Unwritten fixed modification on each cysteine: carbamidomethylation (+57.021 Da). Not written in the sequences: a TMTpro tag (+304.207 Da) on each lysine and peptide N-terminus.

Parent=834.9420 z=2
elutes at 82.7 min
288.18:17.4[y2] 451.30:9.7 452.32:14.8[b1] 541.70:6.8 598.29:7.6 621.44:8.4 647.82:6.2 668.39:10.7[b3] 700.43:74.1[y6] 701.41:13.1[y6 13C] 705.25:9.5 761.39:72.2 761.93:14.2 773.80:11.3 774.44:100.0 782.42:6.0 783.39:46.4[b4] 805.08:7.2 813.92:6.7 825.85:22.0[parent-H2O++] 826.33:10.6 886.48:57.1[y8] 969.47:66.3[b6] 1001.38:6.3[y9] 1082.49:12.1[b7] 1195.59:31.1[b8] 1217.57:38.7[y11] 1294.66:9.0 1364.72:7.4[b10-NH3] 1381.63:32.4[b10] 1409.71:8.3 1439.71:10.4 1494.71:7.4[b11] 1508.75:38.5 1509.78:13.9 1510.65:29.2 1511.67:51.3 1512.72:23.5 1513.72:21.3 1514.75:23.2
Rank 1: FSEDADLIGELR
Chance of being right: 0.99
Next best: nothing close
Modified residues: only the fixed ones
Elemental formula: C67[13C]7H118N16[15N]2O25
Precursor mass error: +0.2 ppm
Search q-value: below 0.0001
Residues the ladder does not order: S2-E3, A5-D6, G9-E10

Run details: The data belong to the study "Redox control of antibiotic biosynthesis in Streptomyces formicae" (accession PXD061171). Biological source: Streptomyces formicae. The sample: material: whole-cell biomass; medium: SFM agar; time: 5 days growth. Proteolysis: trypsin. Fragmentation by CID; spectra measured on Orbitrap Eclipse. MS2 resolution: low (0.5 m/z tolerance).